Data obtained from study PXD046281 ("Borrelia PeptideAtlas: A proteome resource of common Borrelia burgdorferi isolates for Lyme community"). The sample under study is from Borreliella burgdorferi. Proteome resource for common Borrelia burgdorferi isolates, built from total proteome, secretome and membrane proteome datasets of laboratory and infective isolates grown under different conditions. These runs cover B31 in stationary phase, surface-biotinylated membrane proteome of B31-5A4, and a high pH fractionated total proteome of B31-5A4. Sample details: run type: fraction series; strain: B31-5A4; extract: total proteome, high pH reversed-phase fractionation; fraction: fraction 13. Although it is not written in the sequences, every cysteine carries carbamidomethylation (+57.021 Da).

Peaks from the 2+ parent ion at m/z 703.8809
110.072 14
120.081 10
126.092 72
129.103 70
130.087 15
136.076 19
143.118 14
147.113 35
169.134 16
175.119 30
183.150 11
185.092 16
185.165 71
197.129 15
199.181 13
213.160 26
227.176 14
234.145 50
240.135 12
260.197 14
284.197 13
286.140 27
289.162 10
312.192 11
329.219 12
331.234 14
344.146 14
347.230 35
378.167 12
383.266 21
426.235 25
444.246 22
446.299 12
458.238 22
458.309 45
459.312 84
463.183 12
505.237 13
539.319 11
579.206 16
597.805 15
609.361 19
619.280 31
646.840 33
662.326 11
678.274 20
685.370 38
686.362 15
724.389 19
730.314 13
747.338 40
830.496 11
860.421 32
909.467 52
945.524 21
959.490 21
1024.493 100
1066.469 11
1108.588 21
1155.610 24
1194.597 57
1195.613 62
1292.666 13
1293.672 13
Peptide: (ac)-VLKDGQDYVISK
Probability: 75%
Lower-ranked matches: VLK(ac)DGQDYVISK (25%)
The fragments leave the site open.
Identified fragments for the leading candidate: {"129.10": "y1-H2O+", "130.09": "y1-NH3+", "136.08": "immonium Y", "147.11": "y1+", "227.18": "a2+", "234.15": "y2+", "329.22": "y3-H2O+", "347.23": "y3+", "378.17": "internal DYV", "383.27": "b3+", "446.30": "y4+", "609.36": "y5+", "724.39": "y6+", "909.47": "y8+", "1024.49": "y9+", "1155.61": "b10-H2O+"}